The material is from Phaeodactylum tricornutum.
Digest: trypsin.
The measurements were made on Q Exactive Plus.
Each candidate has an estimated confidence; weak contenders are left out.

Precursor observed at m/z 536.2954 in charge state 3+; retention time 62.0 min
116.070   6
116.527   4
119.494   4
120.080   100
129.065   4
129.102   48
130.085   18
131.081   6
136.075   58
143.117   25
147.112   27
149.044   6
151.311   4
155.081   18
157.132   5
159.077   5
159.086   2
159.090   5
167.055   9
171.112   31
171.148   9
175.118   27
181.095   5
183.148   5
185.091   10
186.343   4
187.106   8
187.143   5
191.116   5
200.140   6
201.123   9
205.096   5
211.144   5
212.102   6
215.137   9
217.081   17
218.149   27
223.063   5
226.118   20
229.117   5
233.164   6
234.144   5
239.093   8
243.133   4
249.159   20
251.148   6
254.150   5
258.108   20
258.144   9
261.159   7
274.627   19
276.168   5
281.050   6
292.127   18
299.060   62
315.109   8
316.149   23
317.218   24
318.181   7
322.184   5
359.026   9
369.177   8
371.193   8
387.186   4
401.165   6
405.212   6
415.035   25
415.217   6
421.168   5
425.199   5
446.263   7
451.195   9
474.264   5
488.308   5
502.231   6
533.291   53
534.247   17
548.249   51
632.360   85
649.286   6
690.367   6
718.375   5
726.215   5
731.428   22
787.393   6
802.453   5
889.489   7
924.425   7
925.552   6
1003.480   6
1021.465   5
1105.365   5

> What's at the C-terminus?
That is lysine (K).

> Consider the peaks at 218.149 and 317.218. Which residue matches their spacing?
Subtraction gives 99.069, which matches the residue mass of valine (V) (99.068).

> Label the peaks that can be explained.
147.112	y1 +K
218.149	y2 +A
317.218	y3 +V
446.263	y4 +E
533.291	y5 +S
632.360	y6 +V
731.428	y7 +V
889.489	y9 +SA
405.212	b3 +IYQ
718.375	b6 +ELA
129.102	y1-H2O
130.085	y1-NH3
200.140	y2-H2O
201.123	y2-NH3
258.144	y5-H2O 2+
787.393	b7-H2O
249.159	a2
316.149	int. VSE
371.193	int. QEL
387.186	int. SEVA
415.217	int. VVSE
421.168	int. YQE
136.075	immonium Y

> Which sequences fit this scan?
IYQELASAVVSEVAK, probability 99%

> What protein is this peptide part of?
Gamma-butyrobetaine hydroxylase-like N-terminal domain-containing protein (PTTT1_LOCUS44109, A0A8J9XB84), residues 58 to 72.

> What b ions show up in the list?
b3 and b6.

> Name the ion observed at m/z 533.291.
The ion y5 accounts for m/z 533.291: the last 5 residues (SEVAK), charge 1+.

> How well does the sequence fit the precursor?
The deviation from the calculated m/z of 536.2944 is +1.9 ppm.